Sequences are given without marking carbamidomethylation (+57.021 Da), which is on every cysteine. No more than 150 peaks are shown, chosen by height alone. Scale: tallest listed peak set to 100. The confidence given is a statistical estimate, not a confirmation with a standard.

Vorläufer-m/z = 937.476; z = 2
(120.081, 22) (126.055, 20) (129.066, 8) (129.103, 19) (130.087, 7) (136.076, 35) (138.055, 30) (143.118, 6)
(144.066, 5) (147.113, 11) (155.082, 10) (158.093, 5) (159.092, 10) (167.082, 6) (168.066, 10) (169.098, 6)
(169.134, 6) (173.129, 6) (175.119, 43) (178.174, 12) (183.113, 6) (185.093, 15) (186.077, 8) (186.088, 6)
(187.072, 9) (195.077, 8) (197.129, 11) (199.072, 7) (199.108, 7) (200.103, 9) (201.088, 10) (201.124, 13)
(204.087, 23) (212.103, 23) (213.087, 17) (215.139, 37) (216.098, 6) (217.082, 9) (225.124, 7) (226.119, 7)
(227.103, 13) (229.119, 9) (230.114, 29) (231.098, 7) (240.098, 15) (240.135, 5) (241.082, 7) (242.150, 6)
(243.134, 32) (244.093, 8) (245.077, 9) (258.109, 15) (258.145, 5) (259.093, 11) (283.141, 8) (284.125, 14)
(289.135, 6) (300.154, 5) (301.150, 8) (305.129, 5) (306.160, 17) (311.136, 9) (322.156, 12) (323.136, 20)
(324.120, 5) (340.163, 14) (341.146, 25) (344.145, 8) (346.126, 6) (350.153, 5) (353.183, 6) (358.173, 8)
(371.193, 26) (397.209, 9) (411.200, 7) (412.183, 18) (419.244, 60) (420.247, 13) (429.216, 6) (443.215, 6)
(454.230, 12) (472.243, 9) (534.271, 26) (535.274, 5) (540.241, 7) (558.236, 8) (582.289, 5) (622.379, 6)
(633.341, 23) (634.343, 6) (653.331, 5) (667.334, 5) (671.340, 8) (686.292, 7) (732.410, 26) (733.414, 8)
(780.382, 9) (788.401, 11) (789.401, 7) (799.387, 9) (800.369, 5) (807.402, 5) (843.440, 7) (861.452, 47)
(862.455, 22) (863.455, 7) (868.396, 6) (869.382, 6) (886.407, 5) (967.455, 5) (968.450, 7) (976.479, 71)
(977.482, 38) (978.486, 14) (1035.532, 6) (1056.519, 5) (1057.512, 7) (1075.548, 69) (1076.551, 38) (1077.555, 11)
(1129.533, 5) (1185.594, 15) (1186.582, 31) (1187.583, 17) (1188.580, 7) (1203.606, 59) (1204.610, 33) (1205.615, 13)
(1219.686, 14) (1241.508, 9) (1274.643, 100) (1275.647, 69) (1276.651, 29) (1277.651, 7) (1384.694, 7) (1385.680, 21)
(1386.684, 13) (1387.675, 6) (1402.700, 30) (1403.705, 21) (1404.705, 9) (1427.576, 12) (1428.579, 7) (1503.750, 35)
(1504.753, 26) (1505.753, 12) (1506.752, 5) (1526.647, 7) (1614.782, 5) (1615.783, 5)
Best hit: LQ(deam)QTQAQVDEVVDIMR
How sure: 90%
Competing matches: LQQ(deam)TQAQVDEVVDIMR [10%]
Molecular formula: C78H132N22O29S | Bonds covered: 14 of 15 | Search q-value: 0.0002 | Measured neutral mass: 1872.937 Da | Order taken from the database: L1-Q2
Interpreted peaks, assuming the first:
158.093,y1-NH3
175.119,y1
200.103,int. QA
201.124,int. EV-CO
212.103,int. QT-H2O
215.139,a2
217.082,int. DE-CO
225.124,b2-H2O
229.119,int. EV
230.114,int. QT
243.134,b2
245.077,int. DE
258.109,int. Q(deam)Q
283.141,int. TQA-H2O
289.135,y2-NH3
301.150,int. TQA
306.160,y2
340.163,int. QTQ-H2O
344.145,int. VDE
353.183,b3-H2O
358.173,int. QTQ
371.193,b3
419.244,y3
420.247,y3 isotope
443.215,int. VDEV
454.230,b4-H2O
472.243,b4
534.271,y4
535.274,y4 isotope
582.289,b5-H2O
633.341,y5
634.343,y5 isotope
653.331,b6-H2O
671.340,b6
732.410,y6
733.414,y6 isotope
807.402,y14-H2O 2+
843.440,y7-H2O
861.452,y7
862.455,y7 isotope
863.455,y7 2nd isotope
976.479,y8
977.482,y8 isotope
978.486,y8 2nd isotope
1075.548,y9
1076.551,y9 isotope
1077.555,y9 2nd isotope
1185.594,y10-H2O
1186.582,y10-NH3
1187.583,y10-NH3 isotope
1188.580,y10-NH3 2nd isotope
1203.606,y10
1204.610,y10 isotope
1205.615,y10 2nd isotope
1274.643,y11
1275.647,y11 isotope
1276.651,y11 2nd isotope
1277.651,y11 3rd isotope
1384.694,y12-H2O
1385.680,y12-NH3
1386.684,y12-NH3 isotope
1402.700,y12
1403.705,y12 isotope
1404.705,y12 2nd isotope
1503.750,y13
1504.753,y13 isotope
1505.753,y13 2nd isotope
1506.752,y13 3rd isotope
1614.782,y14-NH3
1615.783,y14-NH3 isotope

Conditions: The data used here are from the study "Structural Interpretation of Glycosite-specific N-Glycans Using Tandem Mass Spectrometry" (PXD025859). Experimental condition: organism: Mus musculus; material: brain; treatment: sialidase. Peptides were generated by digestion with trypsin. Acquired on Orbitrap Fusion Lumos with HCD.